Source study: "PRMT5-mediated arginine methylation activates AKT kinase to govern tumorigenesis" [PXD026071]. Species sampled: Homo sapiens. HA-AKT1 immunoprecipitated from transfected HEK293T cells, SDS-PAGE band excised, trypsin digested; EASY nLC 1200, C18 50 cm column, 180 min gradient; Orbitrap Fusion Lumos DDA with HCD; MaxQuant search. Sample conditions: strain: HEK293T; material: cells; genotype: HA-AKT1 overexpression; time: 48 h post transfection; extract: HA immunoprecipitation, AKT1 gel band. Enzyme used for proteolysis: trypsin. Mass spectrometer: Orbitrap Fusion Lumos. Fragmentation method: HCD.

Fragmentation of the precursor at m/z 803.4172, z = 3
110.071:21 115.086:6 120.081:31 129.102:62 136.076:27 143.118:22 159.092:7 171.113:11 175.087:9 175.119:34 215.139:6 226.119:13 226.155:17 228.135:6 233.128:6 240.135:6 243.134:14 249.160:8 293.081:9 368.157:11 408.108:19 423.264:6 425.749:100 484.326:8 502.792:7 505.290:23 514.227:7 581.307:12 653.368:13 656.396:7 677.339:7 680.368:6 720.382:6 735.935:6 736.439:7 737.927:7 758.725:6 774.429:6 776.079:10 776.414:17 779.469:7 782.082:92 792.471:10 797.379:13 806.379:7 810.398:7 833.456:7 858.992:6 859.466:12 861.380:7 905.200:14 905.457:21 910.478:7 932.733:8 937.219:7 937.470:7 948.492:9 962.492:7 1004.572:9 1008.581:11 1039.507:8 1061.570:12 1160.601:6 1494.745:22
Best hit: (+27.99)-ERAEISM(+15.99)LEGAVLDIRYGVSR - 30%
Precursor neutral mass: 2407.230 Da
Assignments: 136.076 = Imm-Y | 175.119 = y1 | 228.135 = internal-GAV | 368.157 = b3-NH3 | 425.749 = y7 2+ | 514.227 = b4 | 581.307 = y5 | 653.368 = y12 2+ | 720.382 = y6-NH3 | 774.429 = y14 2+ | 782.082 = precursor-CH4SO 3+ | 797.379 = b7-CH4SO | 833.456 = y7-NH3 | 861.380 = b7 | 905.457 = b16-H2O 2+ | 948.492 = y8-NH3 | 1039.507 = b9-CH4SO | 1061.570 = y9-NH3 | 1494.745 = b14-CH4SO